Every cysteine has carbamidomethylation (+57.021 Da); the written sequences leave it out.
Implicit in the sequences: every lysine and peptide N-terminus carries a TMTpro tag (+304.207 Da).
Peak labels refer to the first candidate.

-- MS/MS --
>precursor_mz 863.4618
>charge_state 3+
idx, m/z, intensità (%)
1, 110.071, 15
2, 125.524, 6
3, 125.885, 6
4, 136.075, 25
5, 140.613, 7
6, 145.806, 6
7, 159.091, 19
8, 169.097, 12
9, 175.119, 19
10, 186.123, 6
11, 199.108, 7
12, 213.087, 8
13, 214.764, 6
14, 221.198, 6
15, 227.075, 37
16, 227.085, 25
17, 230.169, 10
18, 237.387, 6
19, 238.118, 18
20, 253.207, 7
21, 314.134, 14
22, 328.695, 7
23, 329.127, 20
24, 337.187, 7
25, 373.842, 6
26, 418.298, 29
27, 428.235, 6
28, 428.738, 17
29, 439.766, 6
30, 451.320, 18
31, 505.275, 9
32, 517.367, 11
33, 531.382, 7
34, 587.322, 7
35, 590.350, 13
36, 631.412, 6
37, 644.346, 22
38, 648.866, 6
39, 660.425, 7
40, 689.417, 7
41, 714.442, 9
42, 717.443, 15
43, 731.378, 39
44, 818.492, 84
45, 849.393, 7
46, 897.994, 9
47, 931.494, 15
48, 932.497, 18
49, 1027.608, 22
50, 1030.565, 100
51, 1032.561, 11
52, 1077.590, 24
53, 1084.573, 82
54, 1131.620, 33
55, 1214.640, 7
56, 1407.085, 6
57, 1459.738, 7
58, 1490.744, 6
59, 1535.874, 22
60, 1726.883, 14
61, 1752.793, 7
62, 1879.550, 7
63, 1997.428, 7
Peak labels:
| m/z | ion |
|---|---|
| 175.119 | y1 |
| 314.134 | internal-TPD |
| 329.127 | internal-PAC |
| 418.298 | b1 |
| 531.382 | b2 |
| 587.322 | y5 |
| 644.346 | y6 |
| 660.425 | b3 |
| 717.443 | b4 |
| 731.378 | y7 |
| 818.492 | b5 |
| 931.494 | y9 |
| 1030.565 | b7 |
| 1131.620 | b8 |
| 1459.738 | b11 |
| 1726.883 | b14-H2O |
ID: LLEGTPDTPACVVSLSGNQAVR
ID confidence: 0.99
PTMs: only the fixed ones; Monoisotopic mass: 2587.3600 Da; Bonds covered: 13 of 21; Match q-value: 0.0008; From protein: ATP-dependent 6-phosphofructokinase (Pfkm, A0A0G2KBC7); Species: Rattus norvegicus; Measured neutral mass: 2587.364 Da; Stretches of unproven order: P6-D7, P9-C11, S14-L15, N18-V21

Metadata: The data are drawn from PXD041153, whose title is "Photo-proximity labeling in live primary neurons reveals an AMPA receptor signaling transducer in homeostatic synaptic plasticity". The sample was taken from Rattus norvegicus. The sample: material: primary neurons. For digestion, trypsin was used. Analysis was carried out on Orbitrap Exploris 480. Note that fragments of known charge are reported as if singly charged.